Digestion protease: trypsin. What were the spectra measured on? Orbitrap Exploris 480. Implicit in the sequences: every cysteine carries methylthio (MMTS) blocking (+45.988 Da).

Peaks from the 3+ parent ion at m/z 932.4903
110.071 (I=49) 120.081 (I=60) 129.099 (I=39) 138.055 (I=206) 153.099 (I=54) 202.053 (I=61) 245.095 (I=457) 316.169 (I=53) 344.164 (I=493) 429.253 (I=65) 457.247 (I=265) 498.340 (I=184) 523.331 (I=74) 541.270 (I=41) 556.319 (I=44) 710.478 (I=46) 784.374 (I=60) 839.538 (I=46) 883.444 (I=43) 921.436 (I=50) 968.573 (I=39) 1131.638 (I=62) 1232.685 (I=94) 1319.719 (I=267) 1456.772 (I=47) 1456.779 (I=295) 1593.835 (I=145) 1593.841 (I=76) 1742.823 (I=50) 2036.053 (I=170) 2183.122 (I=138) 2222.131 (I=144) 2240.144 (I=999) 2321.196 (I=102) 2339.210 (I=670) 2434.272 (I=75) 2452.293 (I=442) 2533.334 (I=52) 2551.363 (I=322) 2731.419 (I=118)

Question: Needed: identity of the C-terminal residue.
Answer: That is arginine (R).

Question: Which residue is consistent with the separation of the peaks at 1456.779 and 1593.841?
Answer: The spacing of 137.062 matches histidine (H), whose residue mass is 137.059.

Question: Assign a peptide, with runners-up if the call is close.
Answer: [Delta:H(2)C(2)]-AM[Oxidation]VLVGFSQNLHHSTYEELVPLIR
How sure: fairly confident, 90%
Close rivals: nothing close

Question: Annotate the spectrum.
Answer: y4 (498.340), y7 (839.538), y8 (968.573), y9 (1131.638), y10 (1232.685), y11 (1319.719), y12 (1456.779), y13 (1593.841), y17 (2036.053), y18 (2183.122), y19 (2240.144), y20 (2339.210), y21 (2452.293), y22 (2551.363), b2 (245.095), b3 (344.164), b4 (457.247), b5 (556.319), y19-18 (2222.131), y20-18 (2321.196), y21-18 (2434.272), y22-18 (2533.334), a3 (316.169), a4 (429.253), imm. H (110.071), imm. F (120.081)

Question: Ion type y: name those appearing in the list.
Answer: y4, y7, y8, y9, y10, y11, y12, y13, y17, y18, y19, y20, y21 and y22.

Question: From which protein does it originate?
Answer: Serum albumin 2-like (alb2, A0AAD8GI69, Acipenser oxyrinchus), residues 47 to 70.

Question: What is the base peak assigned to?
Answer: m/z 2240.144 represents y19, namely the last 19 residues (GFSQNLHHSTYEELVPLIR), charge 1+.